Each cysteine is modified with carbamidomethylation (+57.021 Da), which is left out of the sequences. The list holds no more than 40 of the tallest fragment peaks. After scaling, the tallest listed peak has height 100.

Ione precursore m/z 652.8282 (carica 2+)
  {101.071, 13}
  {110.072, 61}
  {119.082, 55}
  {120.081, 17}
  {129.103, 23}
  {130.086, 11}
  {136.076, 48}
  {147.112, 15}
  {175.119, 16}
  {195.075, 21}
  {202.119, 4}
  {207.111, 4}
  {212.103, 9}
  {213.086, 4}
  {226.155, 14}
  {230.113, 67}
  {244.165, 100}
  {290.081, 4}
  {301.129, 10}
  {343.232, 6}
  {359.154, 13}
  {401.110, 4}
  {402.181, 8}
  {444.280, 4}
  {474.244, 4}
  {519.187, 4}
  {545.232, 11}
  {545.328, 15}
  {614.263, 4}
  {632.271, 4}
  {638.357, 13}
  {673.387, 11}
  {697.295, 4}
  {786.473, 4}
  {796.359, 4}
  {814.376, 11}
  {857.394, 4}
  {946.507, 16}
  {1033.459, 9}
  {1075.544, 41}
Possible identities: {"TQECLQTTVPK": "99%"}
Molecular formula: C54H93N15O20S; Calculated mass: 1303.6442 Da; Mass error: -1.8 ppm; Bond coverage: 9 of 10; From protein: AAEL000344-PA (AaeL_AAEL000344, A0A1S4EVK5); Observed mass: 1303.642 Da; Residues the ladder does not order: T1-Q2
Fragment assignments:
  {101.071, 13} Imm-Q
  {110.072, 61} n/a
  {119.082, 55} n/a
  {120.081, 17} n/a
  {129.103, 23} y1-H2O
  {130.086, 11} y1-NH3
  {136.076, 48} n/a
  {147.112, 15} y1
  {175.119, 16} n/a
  {195.075, 21} n/a
  {202.119, 4} a2
  {207.111, 4} n/a
  {212.103, 9} b2-H2O
  {213.086, 4} b2-NH3
  {226.155, 14} y2-H2O
  {230.113, 67} b2
  {244.165, 100} y2
  {290.081, 4} int(EC)
  {301.129, 10} n/a
  {343.232, 6} y3
  {359.154, 13} b3
  {401.110, 4} n/a
  {402.181, 8} int(CLQ)
  {444.280, 4} y4
  {474.244, 4} n/a
  {519.187, 4} b4
  {545.232, 11} n/a
  {545.328, 15} y5
  {614.263, 4} b5-H2O
  {632.271, 4} b5
  {638.357, 13} n/a
  {673.387, 11} y6
  {697.295, 4} n/a
  {786.473, 4} y7
  {796.359, 4} n/a
  {814.376, 11} n/a
  {857.394, 4} n/a
  {946.507, 16} y8
  {1033.459, 9} n/a
  {1075.544, 41} y9

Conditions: The sample originates from Aedes aegypti aegypti. Experimental condition: material: eggshell from mature ovarian follicles; extract: 6 M guanidine hydrochloride extraction, gel band; time: 4 days after blood meal. The proteins were cleaved with trypsin. The data come from Q Exactive Plus.